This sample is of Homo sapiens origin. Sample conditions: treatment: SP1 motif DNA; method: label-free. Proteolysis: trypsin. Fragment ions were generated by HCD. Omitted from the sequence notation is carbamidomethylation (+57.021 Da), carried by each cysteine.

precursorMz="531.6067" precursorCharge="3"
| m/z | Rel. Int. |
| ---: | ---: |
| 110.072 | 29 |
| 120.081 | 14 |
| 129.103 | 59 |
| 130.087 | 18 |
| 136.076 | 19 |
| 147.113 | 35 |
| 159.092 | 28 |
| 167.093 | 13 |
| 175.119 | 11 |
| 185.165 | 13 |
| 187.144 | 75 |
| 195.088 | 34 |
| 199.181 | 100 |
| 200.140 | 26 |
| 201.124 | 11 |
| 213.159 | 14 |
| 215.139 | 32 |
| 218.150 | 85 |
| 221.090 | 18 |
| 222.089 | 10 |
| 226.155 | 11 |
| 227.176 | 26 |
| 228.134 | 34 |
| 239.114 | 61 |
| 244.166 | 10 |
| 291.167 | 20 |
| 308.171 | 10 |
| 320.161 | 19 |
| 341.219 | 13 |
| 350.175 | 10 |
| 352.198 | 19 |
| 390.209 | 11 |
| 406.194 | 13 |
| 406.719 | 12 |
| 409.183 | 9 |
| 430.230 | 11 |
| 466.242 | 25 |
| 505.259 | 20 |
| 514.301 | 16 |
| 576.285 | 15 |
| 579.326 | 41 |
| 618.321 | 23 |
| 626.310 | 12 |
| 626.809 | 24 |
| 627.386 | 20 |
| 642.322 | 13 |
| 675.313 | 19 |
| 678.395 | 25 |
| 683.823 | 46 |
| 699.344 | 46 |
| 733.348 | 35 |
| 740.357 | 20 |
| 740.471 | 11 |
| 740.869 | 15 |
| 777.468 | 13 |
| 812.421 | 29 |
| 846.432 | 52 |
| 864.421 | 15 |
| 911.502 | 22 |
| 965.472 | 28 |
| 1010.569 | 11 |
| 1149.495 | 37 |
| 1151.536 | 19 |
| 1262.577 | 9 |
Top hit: LLNTWTN[Deamidated]RYPDAK (99%)
Mods: deamidation on N7 | Chemical formula: C72H109N19O22 | Monoisotopic mass: 1591.7995 Da | Matched intensity: 35% | Bond coverage: 8 of 12 | Protein: DNA-dependent protein kinase catalytic subunit (PRKDC, P78527) | Residues: 3160-3172 | Organism: Homo sapiens | Observed mass: 1591.798 Da | Order taken from the database: T4-W5, N7-Y9
Assignments:
mz,ion
147.113,y_1
218.150,y_2
167.093,y_3++
430.230,y_4
864.421,y_7
965.472,y_8
683.823,y_11++
227.176,b_2
341.219,b_3
129.103,y_1-H2O
130.087,y_1-NH3
200.140,y_2-H2O
201.124,y_2-NH3
675.313,y_11-NH3++
199.181,a_2
136.076,imm. Y
159.092,imm. W